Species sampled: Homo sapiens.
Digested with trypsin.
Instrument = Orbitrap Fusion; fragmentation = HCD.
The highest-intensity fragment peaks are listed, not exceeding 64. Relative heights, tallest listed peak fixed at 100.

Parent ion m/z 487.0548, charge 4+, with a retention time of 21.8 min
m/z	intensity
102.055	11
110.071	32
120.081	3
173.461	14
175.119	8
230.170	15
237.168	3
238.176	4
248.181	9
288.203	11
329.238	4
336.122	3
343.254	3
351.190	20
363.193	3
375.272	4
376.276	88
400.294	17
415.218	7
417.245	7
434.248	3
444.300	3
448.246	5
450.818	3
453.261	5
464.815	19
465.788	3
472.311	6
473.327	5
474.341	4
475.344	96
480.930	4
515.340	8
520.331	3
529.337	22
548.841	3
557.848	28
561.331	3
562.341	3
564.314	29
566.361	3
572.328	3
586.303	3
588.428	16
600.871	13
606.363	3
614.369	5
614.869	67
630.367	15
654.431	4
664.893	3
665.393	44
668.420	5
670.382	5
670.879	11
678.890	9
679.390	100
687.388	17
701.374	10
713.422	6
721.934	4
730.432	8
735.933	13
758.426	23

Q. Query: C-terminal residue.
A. Lysine (K)

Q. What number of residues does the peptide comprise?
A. Residues: 11.

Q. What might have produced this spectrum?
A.
1. (tmt)-VLK(tmt)EEGNELVK(tmt)	0.99

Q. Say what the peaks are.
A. y1 = 376.276; y2 = 475.344; y2++ = 238.176; y3 = 588.428; b1 = 329.238; b3++ = 400.294; b4++ = 464.815; b5++ = 529.337; b6++ = 557.848; b7++ = 614.869; b8++ = 679.390; b9++ = 735.933; b5-H2O++ = 520.331; b6-H2O++ = 548.841; b8-H2O++ = 670.382; b8-NH3++ = 670.879; immonium E = 102.055; intact tag = 230.170